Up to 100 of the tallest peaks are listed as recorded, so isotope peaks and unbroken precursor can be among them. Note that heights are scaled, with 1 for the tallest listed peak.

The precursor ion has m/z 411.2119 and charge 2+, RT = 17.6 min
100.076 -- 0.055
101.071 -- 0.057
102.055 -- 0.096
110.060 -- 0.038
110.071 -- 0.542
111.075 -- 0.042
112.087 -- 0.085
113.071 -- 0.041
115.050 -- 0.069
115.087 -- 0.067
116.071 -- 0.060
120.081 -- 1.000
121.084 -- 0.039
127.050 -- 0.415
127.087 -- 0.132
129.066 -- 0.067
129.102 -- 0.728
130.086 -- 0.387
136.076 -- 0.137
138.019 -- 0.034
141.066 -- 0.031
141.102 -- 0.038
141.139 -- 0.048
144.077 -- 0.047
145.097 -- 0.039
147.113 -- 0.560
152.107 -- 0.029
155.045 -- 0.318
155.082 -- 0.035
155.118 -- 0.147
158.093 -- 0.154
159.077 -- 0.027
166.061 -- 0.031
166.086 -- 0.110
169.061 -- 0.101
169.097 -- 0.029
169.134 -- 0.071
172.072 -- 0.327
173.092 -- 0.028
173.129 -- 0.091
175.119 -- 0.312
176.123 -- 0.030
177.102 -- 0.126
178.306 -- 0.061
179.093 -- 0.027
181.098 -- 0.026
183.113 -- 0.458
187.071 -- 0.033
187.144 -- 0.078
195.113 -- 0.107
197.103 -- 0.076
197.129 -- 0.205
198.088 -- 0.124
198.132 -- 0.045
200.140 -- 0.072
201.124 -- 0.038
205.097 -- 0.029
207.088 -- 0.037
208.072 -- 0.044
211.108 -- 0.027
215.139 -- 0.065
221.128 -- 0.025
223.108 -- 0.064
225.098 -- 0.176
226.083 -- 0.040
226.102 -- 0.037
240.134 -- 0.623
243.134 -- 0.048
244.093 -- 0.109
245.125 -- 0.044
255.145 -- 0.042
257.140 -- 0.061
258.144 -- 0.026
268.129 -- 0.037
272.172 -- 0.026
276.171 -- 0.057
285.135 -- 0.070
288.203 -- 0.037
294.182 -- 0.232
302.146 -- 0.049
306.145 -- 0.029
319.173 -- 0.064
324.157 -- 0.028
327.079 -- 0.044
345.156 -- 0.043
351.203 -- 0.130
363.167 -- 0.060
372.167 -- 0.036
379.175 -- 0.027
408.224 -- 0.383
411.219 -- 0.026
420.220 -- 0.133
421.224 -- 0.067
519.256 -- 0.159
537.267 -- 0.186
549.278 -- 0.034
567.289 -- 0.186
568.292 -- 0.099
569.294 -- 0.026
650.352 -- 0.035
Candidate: GNIEGGFK (99%)
Mods: none | Calculated monoisotopic mass: 820.4079 Da | Precursor mass error: +1.6 ppm | Share of listed intensity explained: 41% | Backbone bonds with an ion: 6 of 7 | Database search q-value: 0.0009 | Precursor neutral mass: 820.409 Da
Ions assigned:
- 102.055: imm(E)
- 120.081: imm(F)
- 121.084: imm(F) isotope
- 129.102: y1-18
- 130.086: y1-17
- 144.077: a2
- 147.113: y1
- 155.045: b2-17
- 172.072: b2
- 226.083: internal EGG-18
- 244.093: internal EGG
- 268.129: b3-17
- 276.171: y2-18
- 294.182: y2
- 351.203: y3
- 408.224: y4
- 519.256: y5-18
- 537.267: y5
- 650.352: y6

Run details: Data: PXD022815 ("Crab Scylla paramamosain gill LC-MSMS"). Sampled organism(s): Scylla paramamosain. Digestion: trypsin. Instrument: Orbitrap Fusion Lumos; fragmentation: HCD.